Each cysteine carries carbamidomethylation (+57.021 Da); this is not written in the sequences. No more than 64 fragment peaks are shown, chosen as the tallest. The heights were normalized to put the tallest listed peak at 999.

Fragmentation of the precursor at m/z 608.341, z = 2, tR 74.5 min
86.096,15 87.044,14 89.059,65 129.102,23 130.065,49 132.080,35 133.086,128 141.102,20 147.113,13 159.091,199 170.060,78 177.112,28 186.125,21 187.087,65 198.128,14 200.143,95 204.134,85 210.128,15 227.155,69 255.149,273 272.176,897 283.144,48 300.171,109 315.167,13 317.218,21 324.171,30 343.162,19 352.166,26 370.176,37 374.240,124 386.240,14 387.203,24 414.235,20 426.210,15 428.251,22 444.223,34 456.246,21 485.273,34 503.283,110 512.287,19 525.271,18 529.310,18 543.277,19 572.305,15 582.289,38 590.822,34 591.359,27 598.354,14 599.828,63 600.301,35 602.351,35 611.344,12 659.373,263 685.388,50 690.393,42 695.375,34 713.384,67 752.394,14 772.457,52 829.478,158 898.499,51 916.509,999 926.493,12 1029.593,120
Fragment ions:
- 86.10: imm L/I
- 129.10: y(1)-H2O
- 147.11: y(1)
- 159.09: imm W
- 186.13: y(2)-H2O
- 204.13: y(2)
- 272.18: a(2)
- 300.17: b(2)
- 315.17: internal SGIG
- 317.22: y(3)
- 343.16: internal GVEG
- 374.24: y(4)
- 387.20: b(3)
- 426.21: b(4)-H2O
- 444.22: b(4)
- 485.27: y(5)-H2O
- 503.28: y(5)
- 599.83: p-NH3++
- 602.35: y(6)
- 659.37: y(7)
- 772.46: y(8)
- 829.48: y(9)
- 898.50: y(10)-H2O
- 916.51: y(10)
- 1029.59: y(11)
Potential peptides:
1) WISGIGVEGIGK (0.99)
Calculated monoisotopic mass: 1214.6659 Da
Bonds covered: 11 of 11

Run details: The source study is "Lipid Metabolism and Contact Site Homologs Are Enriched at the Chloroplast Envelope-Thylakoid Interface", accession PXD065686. The sample was prepared from Lathyrus oleraceus. Conditions of this sample: material: chloroplast membrane fraction; extract: sucrose gradient membrane fraction, in-gel tryptic digest. Proteins were digested with trypsin. Data were collected on Orbitrap Eclipse.